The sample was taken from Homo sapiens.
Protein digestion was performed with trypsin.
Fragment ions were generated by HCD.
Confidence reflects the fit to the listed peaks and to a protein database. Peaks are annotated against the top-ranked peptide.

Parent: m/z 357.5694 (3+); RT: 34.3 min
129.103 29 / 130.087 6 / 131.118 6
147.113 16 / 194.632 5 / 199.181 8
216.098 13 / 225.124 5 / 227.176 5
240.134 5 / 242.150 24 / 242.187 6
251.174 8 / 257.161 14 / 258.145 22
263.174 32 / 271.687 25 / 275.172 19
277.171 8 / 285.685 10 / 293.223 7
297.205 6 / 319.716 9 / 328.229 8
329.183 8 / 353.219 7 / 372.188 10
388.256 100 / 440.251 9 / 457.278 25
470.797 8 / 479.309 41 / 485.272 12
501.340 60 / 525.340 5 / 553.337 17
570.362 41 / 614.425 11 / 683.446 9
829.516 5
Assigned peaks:
y1	147.11
y2	275.17
y3	388.26
y3(2+)	194.63
y4	501.34
y4(2+)	251.17
y5	614.43
y7	829.52
y8(2+)	479.31
b2	242.19
b4	457.28
b5	570.36
b5(2+)	285.69
b6	683.45
y1-H2O	129.10
y1-NH3	130.09
y2-H2O	257.16
y2-NH3	258.15
y8-NH3(2+)	470.80
b4-NH3	440.25
b5-NH3	553.34
b5-NH3(2+)	277.17
internal-LL-CO	199.18
internal-SQ	216.10
internal-LL	227.18
internal-QL	242.15
internal-SQL	329.18
Candidates:
1. LKSQLLLQK, probability 0.99
PTMs: none | Mass error: +0.4 ppm | Cleavages seen: 7 of 8 | Protein: Myosin light chain kinase 3 (MYLK3, Q32MK0) | Location: 784-792 | Measured neutral mass: 1069.686 Da